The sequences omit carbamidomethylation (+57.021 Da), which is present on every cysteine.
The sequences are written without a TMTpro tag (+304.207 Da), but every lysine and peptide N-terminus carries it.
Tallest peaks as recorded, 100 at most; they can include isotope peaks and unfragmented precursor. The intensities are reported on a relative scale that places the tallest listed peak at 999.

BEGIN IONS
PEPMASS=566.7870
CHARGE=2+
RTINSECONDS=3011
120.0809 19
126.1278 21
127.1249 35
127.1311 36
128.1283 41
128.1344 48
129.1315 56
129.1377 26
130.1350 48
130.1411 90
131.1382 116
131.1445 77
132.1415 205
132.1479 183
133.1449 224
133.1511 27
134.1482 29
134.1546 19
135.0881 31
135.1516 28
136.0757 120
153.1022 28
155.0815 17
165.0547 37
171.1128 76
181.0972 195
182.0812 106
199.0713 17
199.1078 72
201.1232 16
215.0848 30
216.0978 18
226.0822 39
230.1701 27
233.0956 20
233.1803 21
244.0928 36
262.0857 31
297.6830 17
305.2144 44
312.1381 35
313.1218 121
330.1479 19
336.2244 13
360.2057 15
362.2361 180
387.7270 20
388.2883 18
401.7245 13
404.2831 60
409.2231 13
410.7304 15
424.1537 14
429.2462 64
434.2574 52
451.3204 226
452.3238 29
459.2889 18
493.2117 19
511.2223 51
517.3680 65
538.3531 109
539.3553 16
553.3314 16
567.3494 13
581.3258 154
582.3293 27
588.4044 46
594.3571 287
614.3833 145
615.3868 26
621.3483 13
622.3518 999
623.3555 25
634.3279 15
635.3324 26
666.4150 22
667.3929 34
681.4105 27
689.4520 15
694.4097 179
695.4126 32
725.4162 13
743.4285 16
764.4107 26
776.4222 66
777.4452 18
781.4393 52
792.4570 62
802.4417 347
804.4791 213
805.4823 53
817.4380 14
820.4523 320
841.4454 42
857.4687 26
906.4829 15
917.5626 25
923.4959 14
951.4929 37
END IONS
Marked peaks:
m/z 126.13: tag reporter
m/z 127.12: tag reporter
m/z 127.13: tag reporter
m/z 128.13: tag reporter
m/z 128.13: tag reporter
m/z 129.13: tag reporter
m/z 129.14: tag reporter
m/z 130.14: tag reporter
m/z 130.14: tag reporter
m/z 131.14: tag reporter
m/z 131.14: tag reporter
m/z 132.14: tag reporter
m/z 132.15: tag reporter
m/z 133.14: tag reporter
m/z 133.15: tag reporter
m/z 134.15: tag reporter
m/z 134.15: tag reporter
m/z 135.15: tag reporter
m/z 136.08: imm. Y
m/z 171.11: internal PT-28
m/z 181.10: internal PT-18
m/z 182.08: y(1)
m/z 199.11: internal PT
m/z 215.08: internal TM-18
m/z 233.10: internal TM
m/z 305.21: intact tag
m/z 312.14: internal PTM-18
m/z 313.12: y(2)
m/z 330.15: internal PTM
m/z 362.24: b(1)
m/z 459.29: b(2)
m/z 493.21: y(4)-18
m/z 511.22: y(4)
m/z 594.36: a(3)
m/z 622.35: b(3)
m/z 623.36: b(3) M+1
m/z 792.46: a(5)
m/z 802.44: b(5)-18
m/z 820.45: b(5)
m/z 923.50: a(6)
m/z 951.49: b(6)
Likeliest peptide: GPYPTMY
Probability correct: 90%
Alternative assignments: nothing close
Calculated mass: 1131.5595 Da | Bonds covered: 5 of 6 | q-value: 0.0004 | Protein: Methylmalonyl-CoA mutase, mitochondrial (Mmut, P16332) | Location: 92-98 | Organism: Mus musculus | Precursor neutral mass: 1131.559 Da | Termini: one end was not made by the enzyme | Residues the ladder does not order: P4-T5

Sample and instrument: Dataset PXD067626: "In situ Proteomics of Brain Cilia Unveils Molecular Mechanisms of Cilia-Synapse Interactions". The sample derives from Mus musculus. The sample: extract: streptavidin-enriched biotinylated proteins; fraction: fraction 5. Digest: trypsin. Method used for fragmentation: HCD.